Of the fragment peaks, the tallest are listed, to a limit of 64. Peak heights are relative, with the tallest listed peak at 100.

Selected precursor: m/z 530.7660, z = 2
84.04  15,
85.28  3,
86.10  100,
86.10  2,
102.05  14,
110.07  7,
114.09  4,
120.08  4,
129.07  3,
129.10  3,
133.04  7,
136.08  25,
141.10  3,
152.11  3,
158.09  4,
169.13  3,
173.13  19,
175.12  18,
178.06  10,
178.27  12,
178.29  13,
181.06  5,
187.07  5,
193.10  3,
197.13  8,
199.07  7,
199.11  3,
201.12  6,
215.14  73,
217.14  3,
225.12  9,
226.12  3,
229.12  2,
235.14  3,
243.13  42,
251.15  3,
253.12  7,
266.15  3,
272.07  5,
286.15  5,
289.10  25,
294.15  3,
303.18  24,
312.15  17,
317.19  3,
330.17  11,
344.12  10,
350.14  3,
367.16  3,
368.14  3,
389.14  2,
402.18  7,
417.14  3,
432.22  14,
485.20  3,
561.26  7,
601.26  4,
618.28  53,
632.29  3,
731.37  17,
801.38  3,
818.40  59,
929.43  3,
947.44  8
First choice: LESLGEEQR - 99%
Chemical formula: C43H73N13O18
Monoisotopic mass: 1059.5197 Da
Explained intensity: 70%
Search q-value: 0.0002
From protein: Nucleobindin-1 (NUCB1, Q02818)
Protein's organism: Homo sapiens
Peptide ends: one end was not made by the enzyme
Order taken from the database: none
Assigned peaks: 84.04 -> immonium E-H2O; 86.10 -> immonium L/I; 102.05 -> immonium E; 158.09 -> y1-NH3; 173.13 -> int(SL-CO); 175.12 -> y1; 187.07 -> int(GE); 201.12 -> int(SL); 215.14 -> a2; 225.12 -> b2-H2O; 243.13 -> b2; 286.15 -> y2-NH3; 303.18 -> y2; 312.15 -> b3-H2O; 330.17 -> b3; 432.22 -> y3; 561.26 -> y4; 601.26 -> y5-NH3; 618.28 -> y5; 731.37 -> y6; 818.40 -> y7; 929.43 -> y8-H2O; 947.44 -> y8

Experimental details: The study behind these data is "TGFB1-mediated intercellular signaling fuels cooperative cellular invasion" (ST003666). Taxon: Homo sapiens. The sample: material: conditioned medium; strain: follower subpopulation. The peptides result from digestion with trypsin. Acquired on Thermo Orbitrap Fusion Lumos Tribrid with HCD.